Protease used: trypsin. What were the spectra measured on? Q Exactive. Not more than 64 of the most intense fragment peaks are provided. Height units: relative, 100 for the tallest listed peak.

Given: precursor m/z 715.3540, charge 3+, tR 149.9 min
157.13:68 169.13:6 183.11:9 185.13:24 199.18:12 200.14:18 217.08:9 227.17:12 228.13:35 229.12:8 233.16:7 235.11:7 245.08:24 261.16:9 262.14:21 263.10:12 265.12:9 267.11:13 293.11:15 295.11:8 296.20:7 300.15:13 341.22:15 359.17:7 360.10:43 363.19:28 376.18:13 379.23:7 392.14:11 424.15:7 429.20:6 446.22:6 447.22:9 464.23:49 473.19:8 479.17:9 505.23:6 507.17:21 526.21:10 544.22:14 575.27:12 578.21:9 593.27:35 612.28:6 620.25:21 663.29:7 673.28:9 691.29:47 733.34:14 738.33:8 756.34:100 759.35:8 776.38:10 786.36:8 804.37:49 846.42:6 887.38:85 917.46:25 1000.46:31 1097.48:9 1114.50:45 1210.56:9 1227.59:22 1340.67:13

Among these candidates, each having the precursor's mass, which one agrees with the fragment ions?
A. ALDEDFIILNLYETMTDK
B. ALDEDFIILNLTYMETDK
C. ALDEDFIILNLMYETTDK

Answer: C

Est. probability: 99%
Explained peaks:
756.34 y6
887.38 y7
157.13 a2
464.23 y4
804.37 b7
691.29 b6
1114.50 y9
360.10 internal DED
228.13 internal LN
593.27 y5
1000.46 y8
363.19 y3
917.46 b8
185.13 b2
245.08 internal DE
1227.59 y10
507.17 internal DEDF
262.14 y2
200.14 internal LN-CO
341.22 internal ILN
293.11 internal YE
544.22 b5
300.15 b3
1340.67 y11
267.11 internal MY-CO
376.18 internal DFI
575.27 y5-H2O
199.18 internal II-CO
263.10 internal DF
227.17 internal II
392.14 internal EDF
776.38 a7
526.21 b5-H2O
265.12 internal YE-CO
1210.56 y10-NH3
261.16 internal FI
217.08 internal TD
1097.48 y9-NH3
673.28 b6-H2O
473.19 internal LDED
295.11 internal MY
786.36 b7-H2O
229.12 internal LD
738.33 y6-H2O
233.16 internal FI-CO
359.17 internal NLM
424.15 internal MYE
663.29 a6
235.11 internal DF-CO
505.23 internal EDFI
446.22 y4-H2O
429.20 b4